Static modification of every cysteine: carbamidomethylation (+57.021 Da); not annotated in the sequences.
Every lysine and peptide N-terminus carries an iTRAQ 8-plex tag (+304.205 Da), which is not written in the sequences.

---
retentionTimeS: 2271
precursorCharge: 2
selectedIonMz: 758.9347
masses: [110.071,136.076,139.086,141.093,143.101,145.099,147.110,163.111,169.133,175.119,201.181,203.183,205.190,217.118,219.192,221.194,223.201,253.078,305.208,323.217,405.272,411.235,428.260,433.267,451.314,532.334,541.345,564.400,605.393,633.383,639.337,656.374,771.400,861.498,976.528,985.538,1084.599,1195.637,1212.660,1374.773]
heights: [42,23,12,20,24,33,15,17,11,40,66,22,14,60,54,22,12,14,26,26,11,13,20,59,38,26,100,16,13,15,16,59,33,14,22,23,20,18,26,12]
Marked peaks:
175.119 → y(1)
405.272 → a(1)
411.235 → y(4)-17
428.260 → y(4)
433.267 → b(1)
532.334 → b(2)
541.345 → y(5)
605.393 → a(3)
633.383 → b(3)
639.337 → y(6)-17
656.374 → y(6)
771.400 → y(7)
861.498 → b(5)
976.528 → b(6)
985.538 → y(9)
1084.599 → y(10)
ID: QVTIN[+0.9840]DLPVGR 0.99
Mods: deamidation on N5
Theoretical neutral mass: 1515.8564 Da
Mass error: -1.0 ppm
Bond coverage: 8 of 10
Protein match: thioredoxin-dependent peroxiredoxin (C7M84_012084, D0FH89)
Protein positions: 140-150
Taxon: Penaeus vannamei

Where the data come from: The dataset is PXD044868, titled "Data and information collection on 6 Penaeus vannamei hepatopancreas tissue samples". Derived from Penaeus vannamei. Hepatopancreas protein extraction, iTRAQ labelling of pooled subgroups (3 per group), LC-MS/MS on a Q Exactive HF. Conditions of this sample: material: hepatopancreas; treatment: white spot syndrome virus infection; time: 12 h post infection. For digestion, trypsin was used. The spectra were recorded on Q Exactive HF.